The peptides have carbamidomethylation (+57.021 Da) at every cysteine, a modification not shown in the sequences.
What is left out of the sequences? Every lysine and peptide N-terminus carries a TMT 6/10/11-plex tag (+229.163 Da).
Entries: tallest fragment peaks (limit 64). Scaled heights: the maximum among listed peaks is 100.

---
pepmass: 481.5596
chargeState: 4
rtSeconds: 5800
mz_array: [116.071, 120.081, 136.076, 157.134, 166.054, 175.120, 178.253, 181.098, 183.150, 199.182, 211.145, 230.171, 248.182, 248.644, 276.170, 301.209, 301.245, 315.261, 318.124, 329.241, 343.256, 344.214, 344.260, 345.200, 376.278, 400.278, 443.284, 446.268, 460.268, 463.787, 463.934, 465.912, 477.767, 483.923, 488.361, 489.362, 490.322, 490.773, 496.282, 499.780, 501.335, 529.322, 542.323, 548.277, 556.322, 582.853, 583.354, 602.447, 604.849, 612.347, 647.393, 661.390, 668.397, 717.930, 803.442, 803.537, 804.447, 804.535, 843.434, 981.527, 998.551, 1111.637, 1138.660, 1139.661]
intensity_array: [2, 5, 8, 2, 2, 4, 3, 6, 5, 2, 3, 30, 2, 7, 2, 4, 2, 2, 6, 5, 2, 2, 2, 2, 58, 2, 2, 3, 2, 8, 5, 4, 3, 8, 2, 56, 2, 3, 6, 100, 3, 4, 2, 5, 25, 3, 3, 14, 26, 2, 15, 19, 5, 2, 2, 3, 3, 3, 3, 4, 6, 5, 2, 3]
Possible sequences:
1. VAERPTDIPLILK (prob. 99%)
Chemical formula: C83[13C]8H157N19[15N]2O23
Monoisotopic mass: 1922.1970 Da
Precursor error: +6.4 ppm
Share of listed intensity explained: 70%
Bond coverage: 9 of 12
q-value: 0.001
Protein: CoA-binding domain protein (Dhaf_3087, B8G049)
Protein positions: 281-293
Species: Desulfitobacterium hafniense
Measured neutral mass: 1922.209 Da
Cleavage: one end was not made by the enzyme
Order not fixed by the main ion series: R4-D7
Matched peaks: {"376.28": "y1 +K", "489.36": "y2 +L", "602.45": "y3 +I", "329.24": "b1 +V", "400.28": "b2 +A", "529.32": "b3 +E", "998.55": "b7", "499.78": "b7^2+", "1111.64": "b8 +I", "556.32": "b8^2+", "604.85": "b9^2+ +P", "661.39": "b10^2+ +L", "717.93": "b11^2+ +I", "668.40": "b4-17", "981.53": "b7-17", "490.77": "b7-18^2+", "301.25": "a1", "183.15": "internal IP-28", "211.15": "internal IP", "230.17": "intact tag"}

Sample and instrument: This sample is of Desulfitobacterium hafniense DCB-2 origin. Sample details: strain: DCB-2; material: cells; extract: OFF-Gel peptide fraction; fraction: 07. The peptides come from proteins digested with trypsin. Note that the data were acquired on Orbitrap Fusion Lumos with HCD fragmentation.